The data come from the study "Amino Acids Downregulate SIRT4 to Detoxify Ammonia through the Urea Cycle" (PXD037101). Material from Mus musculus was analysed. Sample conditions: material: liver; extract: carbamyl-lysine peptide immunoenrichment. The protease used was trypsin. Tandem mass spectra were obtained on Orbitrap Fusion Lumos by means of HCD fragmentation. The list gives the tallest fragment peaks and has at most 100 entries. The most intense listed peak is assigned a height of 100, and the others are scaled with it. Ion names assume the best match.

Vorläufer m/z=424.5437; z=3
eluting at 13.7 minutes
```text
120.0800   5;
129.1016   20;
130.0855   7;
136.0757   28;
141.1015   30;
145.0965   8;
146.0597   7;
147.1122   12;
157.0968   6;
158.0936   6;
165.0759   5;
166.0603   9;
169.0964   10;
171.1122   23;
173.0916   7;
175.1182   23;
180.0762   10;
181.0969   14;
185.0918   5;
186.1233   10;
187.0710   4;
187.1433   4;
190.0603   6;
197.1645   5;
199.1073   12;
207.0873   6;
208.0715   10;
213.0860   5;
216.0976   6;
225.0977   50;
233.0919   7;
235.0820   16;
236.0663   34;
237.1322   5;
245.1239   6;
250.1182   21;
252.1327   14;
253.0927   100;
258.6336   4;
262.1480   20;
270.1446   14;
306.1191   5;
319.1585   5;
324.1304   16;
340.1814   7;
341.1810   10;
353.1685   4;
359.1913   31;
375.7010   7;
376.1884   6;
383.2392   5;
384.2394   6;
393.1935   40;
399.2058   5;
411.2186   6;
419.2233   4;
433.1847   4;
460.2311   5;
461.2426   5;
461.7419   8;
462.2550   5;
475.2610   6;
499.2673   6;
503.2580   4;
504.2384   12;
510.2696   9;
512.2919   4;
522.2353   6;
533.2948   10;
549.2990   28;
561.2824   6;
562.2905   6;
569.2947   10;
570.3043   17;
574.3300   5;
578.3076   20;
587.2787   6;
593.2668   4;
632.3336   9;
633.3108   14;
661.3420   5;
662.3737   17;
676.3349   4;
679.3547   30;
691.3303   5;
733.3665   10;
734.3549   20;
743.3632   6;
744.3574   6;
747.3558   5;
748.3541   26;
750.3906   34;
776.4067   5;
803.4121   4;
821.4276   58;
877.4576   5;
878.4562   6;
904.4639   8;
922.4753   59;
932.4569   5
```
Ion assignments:
  175.1182 y1
  262.1480 y2
  393.1935 y3
  578.3076 y4
  679.3547 y5
  340.1814 y5++
  750.3906 y6
  375.7010 y6++
  821.4276 y7
  411.2186 y7++
  922.4753 y8
  461.7419 y8++
  510.2696 y9++
  253.0927 b2
  522.2353 b5
  593.2668 b6
  158.0936 y1-NH3
  245.1239 y2-NH3
  561.2824 y4-NH3
  661.3420 y5-H2O
  733.3665 y6-NH3
  803.4121 y7-H2O
  904.4639 y8-H2O
  235.0820 b2-H2O
  433.1847 b4-H2O
  225.0977 a2
  145.0965 internal-TA-CO
  171.1122 internal-PT-CO
  173.0916 internal-TA
  181.0969 internal-PT-H2O
  199.1073 internal-PT
  252.1327 internal-PTA-H2O
  270.1446 internal-PTA
  341.1810 internal-PTAA
Rank 1: DHPTAATK[+57.0215]MSR (very likely)
Modifications: carbamidomethylation on K8 | Calculated monoisotopic mass: 1270.6088 Da | Error: +0.4 ppm | Matched intensity: 51% | Order not shown by the fragments: D1-H2